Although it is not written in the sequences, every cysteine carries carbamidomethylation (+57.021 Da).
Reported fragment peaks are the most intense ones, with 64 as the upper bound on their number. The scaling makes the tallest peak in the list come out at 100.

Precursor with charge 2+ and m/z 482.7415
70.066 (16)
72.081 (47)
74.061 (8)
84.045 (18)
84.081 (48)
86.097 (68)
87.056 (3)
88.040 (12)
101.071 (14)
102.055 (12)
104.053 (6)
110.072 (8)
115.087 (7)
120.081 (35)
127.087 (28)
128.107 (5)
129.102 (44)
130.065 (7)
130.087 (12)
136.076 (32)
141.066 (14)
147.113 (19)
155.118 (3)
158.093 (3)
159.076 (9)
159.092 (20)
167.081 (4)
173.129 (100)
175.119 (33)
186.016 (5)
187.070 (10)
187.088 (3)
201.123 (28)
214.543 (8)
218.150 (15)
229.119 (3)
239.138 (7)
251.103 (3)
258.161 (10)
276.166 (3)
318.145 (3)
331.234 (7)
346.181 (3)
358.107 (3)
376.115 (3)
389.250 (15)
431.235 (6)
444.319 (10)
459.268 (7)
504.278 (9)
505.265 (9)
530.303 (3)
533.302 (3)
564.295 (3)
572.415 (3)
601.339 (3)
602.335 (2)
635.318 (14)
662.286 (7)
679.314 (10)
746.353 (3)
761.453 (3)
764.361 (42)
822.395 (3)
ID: TVEMDLTR
Certainty: 0.85
Could also be: TVEMDITR (prob. 0.15)
Mass alone cannot separate the I and L versions.
Chemical formula: C39H69N11O15S | Bond coverage: 6 of 7 | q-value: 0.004
Explained peaks for the first candidate:
70.066 (16) unknown
72.081 (47) imm(V)
74.061 (8) a1
84.045 (18) imm(E-H2O)
84.081 (48) unknown
86.097 (68) imm(L/I)
87.056 (3) unknown
88.040 (12) imm(D)
101.071 (14) unknown
102.055 (12) imm(E)
104.053 (6) imm(M)
110.072 (8) unknown
115.087 (7) unknown
120.081 (35) unknown
127.087 (28) unknown
128.107 (5) unknown
129.102 (44) unknown
130.065 (7) unknown
130.087 (12) unknown
136.076 (32) unknown
141.066 (14) unknown
147.113 (19) unknown
155.118 (3) unknown
158.093 (3) y1-NH3
159.076 (9) unknown
159.092 (20) unknown
167.081 (4) unknown
173.129 (100) a2
175.119 (33) y1
186.016 (5) unknown
187.070 (10) unknown
187.088 (3) unknown
201.123 (28) b2
214.543 (8) unknown
218.150 (15) unknown
229.119 (3) internal VE
239.138 (7) unknown
251.103 (3) unknown
258.161 (10) unknown
276.166 (3) y2
318.145 (3) unknown
331.234 (7) unknown
346.181 (3) unknown
358.107 (3) internal EMD-H2O
376.115 (3) internal EMD
389.250 (15) y3
431.235 (6) unknown
444.319 (10) unknown
459.268 (7) unknown
504.278 (9) y4
505.265 (9) unknown
530.303 (3) unknown
533.302 (3) unknown
564.295 (3) unknown
572.415 (3) unknown
601.339 (3) unknown
602.335 (2) unknown
635.318 (14) y5
662.286 (7) unknown
679.314 (10) unknown
746.353 (3) y6-H2O
761.453 (3) unknown
764.361 (42) y6
822.395 (3) unknown

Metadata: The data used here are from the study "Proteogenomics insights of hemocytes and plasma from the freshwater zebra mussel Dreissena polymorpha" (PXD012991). The origin of the sample is Dreissena polymorpha. Protein cleavage by trypsin. The mass spectrometer was Q Exactive.